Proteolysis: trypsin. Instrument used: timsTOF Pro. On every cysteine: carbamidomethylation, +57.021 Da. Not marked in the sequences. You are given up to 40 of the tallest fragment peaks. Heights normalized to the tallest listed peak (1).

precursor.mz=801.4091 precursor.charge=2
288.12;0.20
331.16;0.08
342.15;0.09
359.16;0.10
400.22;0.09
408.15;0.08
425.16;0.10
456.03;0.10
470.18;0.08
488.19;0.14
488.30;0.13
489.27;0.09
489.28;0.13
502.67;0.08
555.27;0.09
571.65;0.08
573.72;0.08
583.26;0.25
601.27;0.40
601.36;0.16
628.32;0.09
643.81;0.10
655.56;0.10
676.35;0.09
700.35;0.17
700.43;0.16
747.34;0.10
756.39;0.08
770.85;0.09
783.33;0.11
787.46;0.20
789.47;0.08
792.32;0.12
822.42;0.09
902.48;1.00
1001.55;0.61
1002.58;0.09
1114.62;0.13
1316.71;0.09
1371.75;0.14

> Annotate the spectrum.
601.36 (y5); 700.43 (y6 +V); 787.46 (y7 +S); 902.48 (y8 +D); 1001.55 (y9 +V); 1114.62 (y10 +L); 1371.75 (y13 +GAE); 288.12 (b3 +TEG); 359.16 (b4 +A); 488.19 (b5 +E); 601.27 (b6 +L); 700.35 (b7 +V); 470.18 (b5-18); 583.26 (b6-18); 331.16 (a4)

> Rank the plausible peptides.
  TEGAELVDSVLDVVR | 0.99